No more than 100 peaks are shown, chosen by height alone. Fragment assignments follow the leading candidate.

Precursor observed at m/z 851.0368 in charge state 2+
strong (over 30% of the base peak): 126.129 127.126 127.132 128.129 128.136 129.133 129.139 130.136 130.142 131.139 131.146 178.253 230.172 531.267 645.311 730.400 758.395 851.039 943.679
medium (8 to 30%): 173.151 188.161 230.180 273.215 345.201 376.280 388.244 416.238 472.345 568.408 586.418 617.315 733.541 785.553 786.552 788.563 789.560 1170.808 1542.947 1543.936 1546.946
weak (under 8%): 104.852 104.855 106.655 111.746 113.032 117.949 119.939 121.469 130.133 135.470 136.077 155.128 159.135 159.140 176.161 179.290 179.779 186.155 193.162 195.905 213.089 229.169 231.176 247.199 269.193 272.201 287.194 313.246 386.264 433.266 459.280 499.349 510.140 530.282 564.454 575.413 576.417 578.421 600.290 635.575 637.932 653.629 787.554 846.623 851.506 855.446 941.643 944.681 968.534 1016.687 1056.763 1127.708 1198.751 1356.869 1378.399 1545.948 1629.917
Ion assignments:
- y(1) +K[TMT6plex], 376.280
- y(2) +K[TMT6plex], 733.541
- y(3) +I, 846.623
- y(4) +P, 943.679
- y(4)²⁺, 472.345
- y(5) +I, 1056.763
- y(6) +N, 1170.808
- y(8) +AD, 1356.869
- b(1) +[TMT6plex]-D, 345.201
- b(2) +A, 416.238
- b(3) +D, 531.267
- b(4) +N, 645.311
- b(5) +I, 758.395
- b(6) +P, 855.446
- b(7) +I, 968.534
- a(2), 388.244
- a(4), 617.315
- a(5), 730.400
- prec²⁺, 851.039
- internal-PIK[TMT6plex], 568.408
- cleaved tag, 230.172
- reporter ion, 126.129
- reporter ion, 127.126
- reporter ion, 127.132
- reporter ion, 128.129
- reporter ion, 128.136
- reporter ion, 129.133
- reporter ion, 129.139
- reporter ion, 130.133
- reporter ion, 130.136
- reporter ion, 130.142
- reporter ion, 131.139
- reporter ion, 131.146
- cleaved tag isotope, 231.176
- y(4) isotope, 944.681
ID: [TMT6plex]-DADNIPIK[TMT6plex]K[TMT6plex] 99%
Mods: a TMT 6/10/11-plex tag on the N-terminus, a TMT 6/10/11-plex tag on K8 and a TMT 6/10/11-plex tag on K9
Elemental formula: C68[13C]12H136N15[15N]3O21
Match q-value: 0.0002
Neutral mass: 1700.059 Da

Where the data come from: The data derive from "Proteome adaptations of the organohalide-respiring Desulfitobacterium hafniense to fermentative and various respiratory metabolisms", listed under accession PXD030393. The specimen is from Desulfitobacterium hafniense DCB-2. Recorded for this sample: strain: DCB-2; material: cells; extract: OFF-Gel peptide fraction; fraction: 07. enzyme=trypsin. Which instrument and fragmentation? Orbitrap Fusion Lumos and HCD.